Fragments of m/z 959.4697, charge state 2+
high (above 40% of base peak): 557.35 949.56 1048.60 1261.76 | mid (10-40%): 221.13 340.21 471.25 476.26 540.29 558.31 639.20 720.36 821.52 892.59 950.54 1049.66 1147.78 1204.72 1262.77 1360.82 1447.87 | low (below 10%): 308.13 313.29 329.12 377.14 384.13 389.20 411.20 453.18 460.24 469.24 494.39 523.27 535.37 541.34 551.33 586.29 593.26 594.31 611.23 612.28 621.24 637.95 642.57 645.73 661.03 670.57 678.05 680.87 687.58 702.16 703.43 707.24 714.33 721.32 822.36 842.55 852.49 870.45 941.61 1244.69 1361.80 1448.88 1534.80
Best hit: YGYSSVGGVVGATYPNQAK [firm]
Formula: C86H128N22O28 | Monoisotopic mass: 1916.9268 Da | Explained intensity: 72% | Bonds covered: 14 of 18 | Protein: Orotidine 5'-phosphate decarboxylase (pyrF, B8I771) | Species: Ruminiclostridium cellulolyticum | Order not shown by the fragments: Y1-G2, N16-K19
Fragment annotation: 557.35 (y5) | 1261.76 (y13) | 949.56 (y9) | 1048.60 (y10) | 1262.77 (y13 M+1) | 720.36 (y6) | 540.29 (b5-H2O) | 1204.72 (y12) | 821.52 (y7) | 1360.82 (y14) | 558.31 (b5) | 1049.66 (y10 M+1) | 892.59 (y8) | 221.13 (b2) | 471.25 (b4) | 1447.87 (y15) | 1147.78 (y11) | 721.32 (y6 M+1) | 384.13 (b3) | 453.18 (b4-H2O) | 870.45 (b9) | 852.49 (b9-H2O) | 1534.80 (y16) | 842.55 (a9) | 680.87 (y14++) | 460.24 (y4) | 822.36 (y7 M+1) | 1244.69 (y13-NH3) | 941.61 (a10) | 714.33 (b7) | 1448.88 (y15 M+1) | 703.43 (y6-NH3) | 541.34 (b5-H2O M+1)

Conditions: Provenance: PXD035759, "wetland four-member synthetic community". Sample details: organism: Ruminiclostridium cellulolyticum + Desulfovibrio vulgaris + Methanospirillum hungatei + Methanosaeta concilii; strain: H10 + Hildenborough + JF-1 + GP6; material: cells (quad-culture cell pellet); medium: modified VM medium with 10 g/L cellulose. Proteins were subjected to digestion with trypsin. Instrument: LTQ Orbitrap Elite, HCD. Fragment masses are of low resolution, good to about 0.5 m/z.